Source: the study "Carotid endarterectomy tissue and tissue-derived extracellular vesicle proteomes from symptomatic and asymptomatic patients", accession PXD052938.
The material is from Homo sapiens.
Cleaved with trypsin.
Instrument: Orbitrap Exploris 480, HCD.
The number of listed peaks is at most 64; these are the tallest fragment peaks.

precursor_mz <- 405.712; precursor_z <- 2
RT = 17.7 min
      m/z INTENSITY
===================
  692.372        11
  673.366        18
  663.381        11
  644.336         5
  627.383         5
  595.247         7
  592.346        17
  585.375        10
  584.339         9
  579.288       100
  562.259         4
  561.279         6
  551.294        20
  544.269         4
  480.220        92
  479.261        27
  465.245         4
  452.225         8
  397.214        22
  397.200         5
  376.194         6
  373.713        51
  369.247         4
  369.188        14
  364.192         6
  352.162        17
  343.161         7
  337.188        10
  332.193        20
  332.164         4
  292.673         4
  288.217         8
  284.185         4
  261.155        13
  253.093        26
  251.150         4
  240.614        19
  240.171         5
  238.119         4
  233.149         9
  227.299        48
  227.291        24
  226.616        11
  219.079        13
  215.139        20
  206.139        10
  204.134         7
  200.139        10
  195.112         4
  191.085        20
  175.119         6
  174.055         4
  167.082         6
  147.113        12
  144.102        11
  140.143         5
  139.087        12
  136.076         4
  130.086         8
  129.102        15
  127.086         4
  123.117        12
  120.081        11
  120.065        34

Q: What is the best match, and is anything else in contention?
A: M[Oxidation]ALFAGGK [secure, 99%]

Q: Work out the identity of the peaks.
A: 120.081: immonium F, 129.102: y1-H2O+, 130.086: y1-NH3+, 147.113: y1+, 191.085: a2+, 204.134: y2+, 219.079: b2+, 261.155: y3+, 332.164: b3+, 332.193: y4+, 373.713: p-CH4SO++, 397.200: p-NH3++, 479.261: y5+, 592.346: y6+, 663.381: y7+

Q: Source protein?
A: Transmembrane emp24 domain-containing protein 4 (TMED4, Q7Z7H5), residues 121 to 128.

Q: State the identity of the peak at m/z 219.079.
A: m/z 219.079 is b2+: the first 2 residues (MA), charge 1+.